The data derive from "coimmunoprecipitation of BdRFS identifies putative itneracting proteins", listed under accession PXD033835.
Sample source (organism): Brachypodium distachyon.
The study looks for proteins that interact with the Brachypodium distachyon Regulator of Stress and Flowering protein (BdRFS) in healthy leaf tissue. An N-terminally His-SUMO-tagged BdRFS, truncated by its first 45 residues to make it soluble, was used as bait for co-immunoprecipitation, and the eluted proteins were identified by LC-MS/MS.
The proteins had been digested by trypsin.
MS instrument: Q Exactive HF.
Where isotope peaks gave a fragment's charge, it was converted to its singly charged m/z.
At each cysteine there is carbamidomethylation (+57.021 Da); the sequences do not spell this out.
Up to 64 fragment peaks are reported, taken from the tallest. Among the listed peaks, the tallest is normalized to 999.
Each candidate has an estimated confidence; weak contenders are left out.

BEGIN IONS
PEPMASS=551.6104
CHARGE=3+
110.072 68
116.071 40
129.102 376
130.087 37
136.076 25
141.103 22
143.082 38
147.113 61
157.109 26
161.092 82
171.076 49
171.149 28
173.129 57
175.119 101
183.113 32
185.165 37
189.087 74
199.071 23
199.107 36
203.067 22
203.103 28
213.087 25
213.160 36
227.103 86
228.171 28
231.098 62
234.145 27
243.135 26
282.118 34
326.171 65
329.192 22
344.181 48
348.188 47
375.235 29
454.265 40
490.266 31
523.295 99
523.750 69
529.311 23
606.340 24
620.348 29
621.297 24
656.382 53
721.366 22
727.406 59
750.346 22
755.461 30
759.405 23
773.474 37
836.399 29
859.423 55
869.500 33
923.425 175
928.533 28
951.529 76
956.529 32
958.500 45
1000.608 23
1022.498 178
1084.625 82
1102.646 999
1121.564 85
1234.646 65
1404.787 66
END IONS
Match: TSTELVVSDDGKM(ox)VR
Confidence in the match: confident, 99%
Modifications: oxidation on M13
Monoisotopic mass: 1651.8087 Da
Share of listed intensity explained: 26%
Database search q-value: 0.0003
Protein's organism: Brachypodium distachyon
Measured neutral mass: 1651.809 Da
Order not shown by the fragments: T1-S2, T3-E4, G11-V14
Peaks accounted for:
1022.50: y(9)
923.43: y(8)
175.12: y(1)
1121.56: y(10)
161.09: a(2)
189.09: b(2)
326.17: int. TEL-H2O
1234.65: y(11)
859.42: y(8)-CH4SO
171.08: b(2)-H2O
344.18: int. TEL
958.50: y(9)-CH4SO
836.40: y(7)
157.11: y(1)-H2O
606.34: y(5)
721.37: y(6)